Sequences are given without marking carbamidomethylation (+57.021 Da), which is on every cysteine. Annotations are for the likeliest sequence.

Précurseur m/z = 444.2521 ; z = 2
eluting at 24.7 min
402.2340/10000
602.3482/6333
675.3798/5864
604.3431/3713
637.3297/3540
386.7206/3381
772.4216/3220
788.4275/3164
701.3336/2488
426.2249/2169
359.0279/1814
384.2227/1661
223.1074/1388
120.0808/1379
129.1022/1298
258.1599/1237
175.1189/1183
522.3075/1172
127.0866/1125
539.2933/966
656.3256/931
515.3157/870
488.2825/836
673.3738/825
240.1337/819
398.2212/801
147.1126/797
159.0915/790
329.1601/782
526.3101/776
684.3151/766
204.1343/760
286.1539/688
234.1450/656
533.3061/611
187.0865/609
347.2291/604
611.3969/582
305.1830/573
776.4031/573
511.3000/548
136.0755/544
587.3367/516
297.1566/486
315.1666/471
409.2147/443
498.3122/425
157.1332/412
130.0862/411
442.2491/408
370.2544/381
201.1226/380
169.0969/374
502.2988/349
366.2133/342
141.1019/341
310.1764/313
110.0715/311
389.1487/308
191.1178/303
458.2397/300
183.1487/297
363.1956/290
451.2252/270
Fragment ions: {"129.1022": "y1-18", "130.0862": "y1-17", "147.1126": "y1", "159.0915": "immonium W", "204.1343": "y2", "258.1599": "y5^2", "286.1539": "b2", "305.1830": "y3", "384.2227": "y4-18", "402.2340": "y4", "515.3157": "y5", "602.3482": "y6", "788.4275": "y7"}
Possible identities:
  VWSLPTGK 99%
Elemental formula: C42H66N10O11; Mass error: -1.8 ppm; Share of listed intensity explained: 35%; Protein: Eukaryotic translation initiation factor 3 subunit I (PPAR00522_LOCUS12993, A0A7S0V0Y0); Residues: 78-85; Observed mass: 886.490 Da

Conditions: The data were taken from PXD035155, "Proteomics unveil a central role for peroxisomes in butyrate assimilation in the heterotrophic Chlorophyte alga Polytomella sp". The sample under study is from Polytomella sp. SAG 198.80. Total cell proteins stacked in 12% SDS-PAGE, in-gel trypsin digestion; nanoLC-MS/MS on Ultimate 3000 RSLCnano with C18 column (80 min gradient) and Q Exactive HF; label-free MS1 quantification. Sample details: strain: SAG 198.80; material: cells; medium: HAP medium with acetate (1 gC/L); time: exponential growth phase. The protease used was trypsin. Note that the instrument was Q Exactive HF.